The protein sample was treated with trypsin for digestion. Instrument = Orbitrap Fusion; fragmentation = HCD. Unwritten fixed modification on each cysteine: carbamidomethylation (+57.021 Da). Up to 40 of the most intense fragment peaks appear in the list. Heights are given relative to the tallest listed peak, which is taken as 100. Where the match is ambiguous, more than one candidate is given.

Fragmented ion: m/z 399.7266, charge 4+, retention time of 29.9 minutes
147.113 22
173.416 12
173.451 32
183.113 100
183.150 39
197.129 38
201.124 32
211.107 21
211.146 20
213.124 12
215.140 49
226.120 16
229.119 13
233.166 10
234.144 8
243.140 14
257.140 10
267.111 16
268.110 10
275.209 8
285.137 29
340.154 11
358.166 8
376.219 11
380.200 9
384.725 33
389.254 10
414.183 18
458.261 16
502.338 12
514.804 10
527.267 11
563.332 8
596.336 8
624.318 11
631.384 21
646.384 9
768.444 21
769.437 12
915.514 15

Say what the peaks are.
147.113 = y1, 201.124 = a2, 211.107 = b2-H2O, 229.119 = b2, 275.209 = y2, 340.154 = b3-H2O, 358.166 = b3, 380.200 = int. HEL, 384.725 = y6(2+), 389.254 = y3, 414.183 = int. FHE, 458.261 = y7(2+), 502.338 = y4, 514.804 = y8(2+), 527.267 = int. LFHE, 563.332 = y9(2+), 624.318 = int. PLFHE, 631.384 = y5, 768.444 = y6, 915.514 = y7

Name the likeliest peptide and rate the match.
EVEIPLFHELNKK
ID confidence: 0.99
Other contenders: none in contention

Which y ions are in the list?
y1, y2, y3, y4, y5, y6, y7, y8 and y9.

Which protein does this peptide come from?
4-phosphoerythronate dehydrogenase (pdxB, D5RE86), residues 10 to 22.